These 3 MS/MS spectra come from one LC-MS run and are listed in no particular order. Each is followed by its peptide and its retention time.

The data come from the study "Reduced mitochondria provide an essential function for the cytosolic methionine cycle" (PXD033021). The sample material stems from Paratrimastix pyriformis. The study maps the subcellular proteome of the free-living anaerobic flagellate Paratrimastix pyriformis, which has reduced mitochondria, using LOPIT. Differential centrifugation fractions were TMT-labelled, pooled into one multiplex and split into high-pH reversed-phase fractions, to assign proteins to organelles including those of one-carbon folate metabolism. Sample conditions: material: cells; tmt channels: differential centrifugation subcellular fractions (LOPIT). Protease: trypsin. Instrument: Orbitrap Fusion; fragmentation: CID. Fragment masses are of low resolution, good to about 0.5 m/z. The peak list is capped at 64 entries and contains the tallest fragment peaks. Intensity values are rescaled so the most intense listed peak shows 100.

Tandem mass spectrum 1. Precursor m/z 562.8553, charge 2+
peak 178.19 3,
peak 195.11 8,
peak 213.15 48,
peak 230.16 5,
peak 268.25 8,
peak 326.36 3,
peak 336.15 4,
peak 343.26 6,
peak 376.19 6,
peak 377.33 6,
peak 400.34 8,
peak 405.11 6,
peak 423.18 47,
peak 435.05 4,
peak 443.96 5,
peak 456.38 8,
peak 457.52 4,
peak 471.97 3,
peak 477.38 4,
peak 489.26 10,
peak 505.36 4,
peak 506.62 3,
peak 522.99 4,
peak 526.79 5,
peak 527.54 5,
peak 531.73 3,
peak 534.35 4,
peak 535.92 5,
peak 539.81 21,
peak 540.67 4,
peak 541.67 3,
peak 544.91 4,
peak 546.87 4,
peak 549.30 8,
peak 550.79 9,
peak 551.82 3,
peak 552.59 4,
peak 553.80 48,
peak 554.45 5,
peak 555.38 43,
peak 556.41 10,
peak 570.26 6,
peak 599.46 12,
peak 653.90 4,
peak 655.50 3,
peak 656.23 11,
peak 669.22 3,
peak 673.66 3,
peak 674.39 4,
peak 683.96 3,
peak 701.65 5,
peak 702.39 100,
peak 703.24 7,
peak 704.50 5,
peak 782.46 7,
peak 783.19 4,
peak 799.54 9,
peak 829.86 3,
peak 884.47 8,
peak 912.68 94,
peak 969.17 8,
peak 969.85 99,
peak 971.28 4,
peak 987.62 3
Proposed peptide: [TMT6plex]-LLVFPIGH (99%)
Ion assignments: 702.39 = b4; 969.85 = b7; 912.68 = b6; 213.15 = y2; 553.80 = precursor-H2O 2+; 423.18 = y4; 555.38 = b3; 556.41 = b3 isotope; 799.54 = b5; 195.11 = y2-H2O; 456.38 = b2; 782.46 = y7; 703.24 = b4 isotope; 570.26 = y5; 343.26 = b1; 527.54 = a3
RT (min): 135.9

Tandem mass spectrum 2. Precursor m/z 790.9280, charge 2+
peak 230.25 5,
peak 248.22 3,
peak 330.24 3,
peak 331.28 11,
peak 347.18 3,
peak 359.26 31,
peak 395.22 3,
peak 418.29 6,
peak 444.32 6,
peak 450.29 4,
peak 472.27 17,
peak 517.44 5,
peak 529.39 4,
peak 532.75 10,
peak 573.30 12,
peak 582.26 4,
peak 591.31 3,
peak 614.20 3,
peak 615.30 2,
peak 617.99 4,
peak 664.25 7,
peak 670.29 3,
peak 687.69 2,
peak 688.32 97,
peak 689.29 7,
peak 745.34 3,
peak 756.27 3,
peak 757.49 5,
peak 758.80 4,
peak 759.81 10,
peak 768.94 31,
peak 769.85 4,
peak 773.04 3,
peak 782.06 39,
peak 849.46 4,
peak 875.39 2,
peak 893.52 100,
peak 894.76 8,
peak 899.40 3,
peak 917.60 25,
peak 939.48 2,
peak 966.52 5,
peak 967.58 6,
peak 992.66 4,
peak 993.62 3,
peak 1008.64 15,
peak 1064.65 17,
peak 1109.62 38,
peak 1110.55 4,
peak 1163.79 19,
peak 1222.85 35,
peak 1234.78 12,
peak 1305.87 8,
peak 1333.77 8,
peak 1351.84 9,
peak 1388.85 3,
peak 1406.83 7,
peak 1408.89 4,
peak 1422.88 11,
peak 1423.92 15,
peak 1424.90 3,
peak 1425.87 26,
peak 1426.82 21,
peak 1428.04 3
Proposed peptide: [TMT6plex]-EITDTQFVAATR (99%)
Ion assignments: 893.52 = y8; 688.32 = b4; 782.06 = precursor-H2O 2+; 1109.62 = y10; 1222.85 = y11; 359.26 = b1; 917.60 = b6; 1163.79 = b8; 1064.65 = b7; 472.27 = b2; 1008.64 = y9; 573.30 = b3; 1234.78 = b9; 331.28 = a1; 1305.87 = b10; 689.29 = b4 isotope; 1406.83 = b11; 418.29 = y4; 444.32 = a2; 517.44 = y5; 1110.55 = y10 isotope; 347.18 = y3; 1388.85 = b11-H2O; 330.24 = y3-NH3
RT (min): 88.9

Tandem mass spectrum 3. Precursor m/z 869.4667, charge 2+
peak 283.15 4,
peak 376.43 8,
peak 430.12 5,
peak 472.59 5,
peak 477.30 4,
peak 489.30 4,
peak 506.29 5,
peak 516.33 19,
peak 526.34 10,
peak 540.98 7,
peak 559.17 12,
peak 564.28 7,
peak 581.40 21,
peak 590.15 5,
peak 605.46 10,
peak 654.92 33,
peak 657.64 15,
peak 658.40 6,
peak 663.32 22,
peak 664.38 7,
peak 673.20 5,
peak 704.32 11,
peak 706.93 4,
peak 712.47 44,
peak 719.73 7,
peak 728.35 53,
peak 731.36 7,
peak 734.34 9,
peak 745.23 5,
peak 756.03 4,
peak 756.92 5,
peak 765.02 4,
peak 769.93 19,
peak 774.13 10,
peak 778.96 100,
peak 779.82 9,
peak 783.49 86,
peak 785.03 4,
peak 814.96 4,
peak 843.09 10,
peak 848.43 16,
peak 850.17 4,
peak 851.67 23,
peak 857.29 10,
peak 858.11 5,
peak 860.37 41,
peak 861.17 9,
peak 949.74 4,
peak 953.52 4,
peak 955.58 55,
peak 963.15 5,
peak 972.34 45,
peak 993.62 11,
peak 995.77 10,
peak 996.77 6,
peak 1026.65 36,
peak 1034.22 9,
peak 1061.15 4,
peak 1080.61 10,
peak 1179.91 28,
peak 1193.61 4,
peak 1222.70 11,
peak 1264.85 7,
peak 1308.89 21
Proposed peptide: [TMT6plex]-ANTPVAPLSVEFTY (99%)
Ion assignments: 783.49 = b6; 955.58 = y8; 728.35 = y6-NH3; 712.47 = b5; 860.37 = precursor-H2O 2+; 1026.65 = y9; 1308.89 = b11; 516.33 = b3; 559.17 = y4; 1222.70 = y11; 993.62 = b8; 1080.61 = b9; 658.40 = y5; 430.12 = y3; 283.15 = y2
RT (min): 147.0